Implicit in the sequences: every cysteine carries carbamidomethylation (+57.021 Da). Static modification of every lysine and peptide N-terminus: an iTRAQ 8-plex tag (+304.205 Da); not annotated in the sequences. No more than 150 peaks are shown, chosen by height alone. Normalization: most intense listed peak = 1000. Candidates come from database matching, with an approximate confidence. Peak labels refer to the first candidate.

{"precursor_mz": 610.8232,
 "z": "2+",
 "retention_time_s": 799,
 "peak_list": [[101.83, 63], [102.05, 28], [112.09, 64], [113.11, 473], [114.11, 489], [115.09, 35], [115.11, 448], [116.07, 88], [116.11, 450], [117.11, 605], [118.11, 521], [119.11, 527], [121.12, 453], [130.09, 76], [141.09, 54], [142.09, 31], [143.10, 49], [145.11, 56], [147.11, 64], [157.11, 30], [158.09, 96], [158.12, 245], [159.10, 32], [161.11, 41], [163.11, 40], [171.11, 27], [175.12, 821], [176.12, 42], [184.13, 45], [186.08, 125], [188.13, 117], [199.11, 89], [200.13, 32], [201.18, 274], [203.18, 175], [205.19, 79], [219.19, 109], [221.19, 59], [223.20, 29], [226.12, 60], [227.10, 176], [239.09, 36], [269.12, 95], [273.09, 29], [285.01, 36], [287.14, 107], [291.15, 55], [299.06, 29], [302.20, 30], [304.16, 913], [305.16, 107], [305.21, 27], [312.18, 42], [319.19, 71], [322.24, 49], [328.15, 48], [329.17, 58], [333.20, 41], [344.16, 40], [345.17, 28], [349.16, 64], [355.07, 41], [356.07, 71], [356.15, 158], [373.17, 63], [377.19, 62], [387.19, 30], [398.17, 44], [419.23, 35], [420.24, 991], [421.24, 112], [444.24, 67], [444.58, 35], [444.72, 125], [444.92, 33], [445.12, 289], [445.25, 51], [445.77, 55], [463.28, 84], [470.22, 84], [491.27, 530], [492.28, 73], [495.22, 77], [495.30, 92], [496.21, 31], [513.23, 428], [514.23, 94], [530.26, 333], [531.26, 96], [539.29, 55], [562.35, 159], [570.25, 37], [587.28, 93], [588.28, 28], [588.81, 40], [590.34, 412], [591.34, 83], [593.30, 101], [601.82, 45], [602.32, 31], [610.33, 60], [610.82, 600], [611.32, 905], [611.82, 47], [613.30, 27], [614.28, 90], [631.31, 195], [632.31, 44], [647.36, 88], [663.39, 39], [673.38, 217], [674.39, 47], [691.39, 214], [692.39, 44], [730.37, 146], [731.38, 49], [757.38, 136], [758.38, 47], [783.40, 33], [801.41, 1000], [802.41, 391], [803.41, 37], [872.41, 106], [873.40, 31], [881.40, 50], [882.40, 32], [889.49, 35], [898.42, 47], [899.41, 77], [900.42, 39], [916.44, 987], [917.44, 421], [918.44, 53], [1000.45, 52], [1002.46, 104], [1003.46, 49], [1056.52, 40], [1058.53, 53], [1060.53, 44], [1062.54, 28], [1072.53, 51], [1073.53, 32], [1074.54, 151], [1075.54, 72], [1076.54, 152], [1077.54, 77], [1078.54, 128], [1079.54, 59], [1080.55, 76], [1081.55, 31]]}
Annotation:
- E immonium, 102.05
- R-NH3 immonium, 112.09
- tag reporter, 113.11
- tag reporter, 114.11
- tag reporter, 115.11
- tag reporter, 116.11
- tag reporter, 117.11
- tag reporter, 118.11
- tag reporter, 119.11
- tag reporter, 121.12
- y1-H2O, 157.11
- y1-NH3, 158.09
- int(AV), 171.11
- y1, 175.12
- y1 13C, 176.12
- int(TP), 199.11
- int(PE), 227.10
- y2-NH3, 287.14
- y2, 304.16
- y2 13C, 305.16
- intact tag, 305.21
- int(TPE), 328.15
- int(PEE), 356.15
- b1, 420.24
- b1 13C, 421.24
- a2, 463.28
- b2, 491.27
- b2 13C, 492.28
- y4-NH3, 513.23
- y4-NH3 13C, 514.23
- y4, 530.26
- y4 13C, 531.26
- a3, 562.35
- b3, 590.34
- b3 13C, 591.34
- p-H2O 2+, 601.82
- p-H2O 2+ 13C, 602.32
- p 2+, 610.82
- y5-H2O, 613.30
- y5-NH3, 614.28
- y5, 631.31
- y5 13C, 632.31
- a4, 663.39
- b4-H2O, 673.38
- b4-H2O 13C, 674.39
- b4, 691.39
- b4 13C, 692.39
- y6, 730.37
- y6 13C, 731.38
- y7-H2O, 783.40
- y7, 801.41
- y7 13C, 802.41
- y7 13C2, 803.41
Putative IDs: {"DAVTPEER": "99%"}
Mods: only the fixed ones; Chemical formula: C44[13C]7H85N14[15N]O19; Monoisotopic mass: 1219.6351 Da; Bond coverage: 6 of 7; From protein: Cyanocobalamin reductase / alkylcobalamin dealkylase (Mmachc, A0ABK0L018); Stretches of unproven order: P5-E6

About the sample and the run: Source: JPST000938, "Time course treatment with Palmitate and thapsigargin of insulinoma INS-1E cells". Source species: Rattus rattus. Experimental condition: material: INS-1E insulinoma cells; strain: INS-1E. Proteins were proteolysed with trypsin. The mass spectrometer used was LTQ Orbitrap Velos, with HCD as the fragmentation method.